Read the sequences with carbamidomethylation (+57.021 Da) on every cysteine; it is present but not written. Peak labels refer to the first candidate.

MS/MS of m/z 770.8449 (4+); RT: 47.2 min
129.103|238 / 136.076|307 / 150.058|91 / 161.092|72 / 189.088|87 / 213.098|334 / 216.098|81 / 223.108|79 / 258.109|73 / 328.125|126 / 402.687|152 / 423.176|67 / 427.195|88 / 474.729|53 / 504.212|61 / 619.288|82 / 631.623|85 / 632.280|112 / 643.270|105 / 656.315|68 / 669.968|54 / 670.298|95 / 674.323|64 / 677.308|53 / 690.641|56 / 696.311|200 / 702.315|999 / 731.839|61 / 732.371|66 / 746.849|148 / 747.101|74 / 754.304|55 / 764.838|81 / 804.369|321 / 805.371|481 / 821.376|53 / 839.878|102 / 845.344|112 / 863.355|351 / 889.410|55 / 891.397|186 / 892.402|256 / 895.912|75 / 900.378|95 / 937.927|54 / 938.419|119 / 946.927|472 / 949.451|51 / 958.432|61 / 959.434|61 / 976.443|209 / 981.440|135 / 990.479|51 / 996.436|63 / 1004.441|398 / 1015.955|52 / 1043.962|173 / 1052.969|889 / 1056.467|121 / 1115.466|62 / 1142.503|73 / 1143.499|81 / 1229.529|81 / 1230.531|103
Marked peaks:
- 213.098: y2
- 216.098: internal QS
- 258.109: internal QE
- 328.125: y3
- 423.176: b8-H2O++
- 427.195: y4
- 504.212: b4
- 631.623: y17+++
- 632.280: b5
- 643.270: y6
- 669.968: y18+++
- 670.298: y18+++ M+1
- 702.315: y19+++
- 754.304: y7-NH3
- 764.838: y13++
- 821.376: y14++
- 845.344: b8-H2O
- 863.355: b8
- 900.378: y8
- 937.927: y17-H2O++
- 938.419: y17-NH3++
- 946.927: y17++
- 958.432: b9-H2O
- 959.434: b9-H2O M+1
- 976.443: b9
- 1004.441: y18++
- 1043.962: y19-H2O++
- 1052.969: y19++
- 1056.467: b10-NH3
- 1115.466: y10
Best match: DEKMQSSGIPN(deam)GGHIRQESQEQSEVDHG
Confidence: 98%
PTMs: deamidation on N11; Precursor neutral mass: 3079.350 Da

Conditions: Enzyme: Asp-N. MS instrument: Orbitrap Exploris 480 | fragmentation: HCD.